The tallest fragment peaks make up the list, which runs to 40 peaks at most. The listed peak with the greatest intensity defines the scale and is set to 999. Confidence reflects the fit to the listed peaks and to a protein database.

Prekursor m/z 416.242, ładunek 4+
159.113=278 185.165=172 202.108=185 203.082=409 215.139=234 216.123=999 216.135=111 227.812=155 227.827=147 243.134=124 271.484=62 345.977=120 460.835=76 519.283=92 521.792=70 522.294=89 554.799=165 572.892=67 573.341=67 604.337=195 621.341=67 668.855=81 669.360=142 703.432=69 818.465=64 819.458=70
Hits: {"LVLEVAAHLGDNRVR": 0.90}
Mods: none
Chemical formula: C72H124N24O21
Theoretical neutral mass: 1660.9373 Da
Explained intensity: 16%
Source protein: ATP synthase subunit beta (atpD, Q0PC30)
Location: 41-55
Precursor neutral mass: 1660.939 Da
Stretches of unproven order: L1-L3, A7-R15
Marked peaks:
159.113=278[none] 185.165=172[a2+] 202.108=185[none] 203.082=409[none] 215.139=234[none] 216.123=999[none] 216.135=111[none] 227.812=155[none] 227.827=147[none] 243.134=124[none] 271.484=62[none] 345.977=120[none] 460.835=76[none] 519.283=92[y9++] 521.792=70[none] 522.294=89[none] 554.799=165[y10++] 572.892=67[none] 573.341=67[none] 604.337=195[y11++] 621.341=67[none] 668.855=81[y12++] 669.360=142[none] 703.432=69[none] 818.465=64[none] 819.458=70[none]

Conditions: Species: Campylobacter jejuni. The sample: material: bacterial colonies isolated from retail chicken meat; medium: selective agar, microaerobic, 37 °C; extract: whole-cell lysate, in-gel trypsin digest. Enzymatic digestion was performed using trypsin. Measurements were performed with Orbitrap Exploris 240 as the instrument.